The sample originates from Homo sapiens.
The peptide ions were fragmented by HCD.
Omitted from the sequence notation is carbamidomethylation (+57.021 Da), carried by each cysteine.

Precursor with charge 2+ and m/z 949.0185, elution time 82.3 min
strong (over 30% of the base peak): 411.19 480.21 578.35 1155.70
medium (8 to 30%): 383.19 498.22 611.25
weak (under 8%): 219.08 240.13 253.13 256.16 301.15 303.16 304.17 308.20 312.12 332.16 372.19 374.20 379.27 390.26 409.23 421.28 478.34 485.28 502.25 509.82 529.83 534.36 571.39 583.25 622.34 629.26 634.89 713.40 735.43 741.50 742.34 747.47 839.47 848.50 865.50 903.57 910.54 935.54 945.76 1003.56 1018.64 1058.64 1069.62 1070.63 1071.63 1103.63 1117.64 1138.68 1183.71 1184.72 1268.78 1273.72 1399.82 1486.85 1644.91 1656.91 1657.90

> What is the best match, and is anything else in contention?
[-17.0265]-QEAVSMIPPLLLNVRPH 0.99

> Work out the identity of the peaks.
{"253.13": "y2", "409.23": "y3", "622.34": "y5", "735.43": "y6", "848.50": "y7", "1058.64": "y9", "529.83": "y9^2", "1155.70": "y10", "578.35": "y10^2", "1268.78": "y11", "634.89": "y11^2", "1399.82": "y12", "1486.85": "y13", "312.12": "b3", "411.19": "b4", "498.22": "b5", "629.26": "b6", "742.34": "b7", "1644.91": "b15", "1138.68": "y10-NH3", "480.21": "b5-H2O", "611.25": "b6-H2O", "383.19": "a4", "219.08": "internal SM", "308.20": "internal IPP", "332.16": "internal SMI", "421.28": "internal IPPL", "534.36": "internal PPLLL"}

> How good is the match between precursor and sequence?
Theoretical m/z = 949.0218, thus error = -3.5 ppm.

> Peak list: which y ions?
y2, y3, y5, y6, y7, y9, y10, y11, y12 and y13.

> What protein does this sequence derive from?
RNA cytosine C(5)-methyltransferase NSUN2 (NSUN2, Q08J23), residues 161 to 177.